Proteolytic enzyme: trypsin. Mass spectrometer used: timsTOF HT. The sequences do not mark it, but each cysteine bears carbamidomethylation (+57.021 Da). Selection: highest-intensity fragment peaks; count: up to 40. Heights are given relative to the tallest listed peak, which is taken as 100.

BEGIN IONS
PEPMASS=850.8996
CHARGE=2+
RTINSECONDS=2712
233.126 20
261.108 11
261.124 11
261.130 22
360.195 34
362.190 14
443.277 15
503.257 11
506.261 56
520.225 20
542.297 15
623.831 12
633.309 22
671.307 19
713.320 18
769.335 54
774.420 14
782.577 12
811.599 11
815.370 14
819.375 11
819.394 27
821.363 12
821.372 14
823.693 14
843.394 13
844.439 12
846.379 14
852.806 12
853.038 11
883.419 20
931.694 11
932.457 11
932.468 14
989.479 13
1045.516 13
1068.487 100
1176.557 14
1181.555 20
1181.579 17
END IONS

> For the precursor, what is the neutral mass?
1699.785 Da, from (m/z − 1.00728) × 2.

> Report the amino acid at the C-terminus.
Lysine, written K.

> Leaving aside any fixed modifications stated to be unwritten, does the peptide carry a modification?
Yes. Present: oxidation on M1.

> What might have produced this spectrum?
* M(+15.99)LVCLGEIGGTDEYK: near certain, 99%

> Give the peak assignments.
y7 = 769.335 | y10 = 1068.487 | y12++ = 671.307 | b2 = 261.124 | b3 = 360.195 | b4 = 520.225 | b5 = 633.309 | b7 = 819.375 | b8 = 932.457 | b9 = 989.479